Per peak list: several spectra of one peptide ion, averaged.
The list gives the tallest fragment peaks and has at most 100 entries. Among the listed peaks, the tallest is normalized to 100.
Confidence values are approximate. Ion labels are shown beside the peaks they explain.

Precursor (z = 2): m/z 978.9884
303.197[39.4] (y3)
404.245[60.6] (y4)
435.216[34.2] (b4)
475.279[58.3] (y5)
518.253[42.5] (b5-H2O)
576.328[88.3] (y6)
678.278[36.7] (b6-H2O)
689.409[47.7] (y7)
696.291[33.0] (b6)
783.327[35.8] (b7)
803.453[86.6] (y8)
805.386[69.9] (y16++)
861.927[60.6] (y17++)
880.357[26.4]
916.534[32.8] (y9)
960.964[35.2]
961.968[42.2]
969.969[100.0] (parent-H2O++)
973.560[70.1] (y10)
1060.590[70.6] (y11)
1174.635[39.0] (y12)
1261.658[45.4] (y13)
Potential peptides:
- FSLSTC(+57.02)SNSGLNLTATGVK 0.99
Chemical formula: C82H137N23O30S; Backbone bonds with an ion: 14 of 18; Residues whose order the peaks leave open: F1-S2, T5-C6, G17-K19

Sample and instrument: Sample species: Zea mays. These are CID spectra.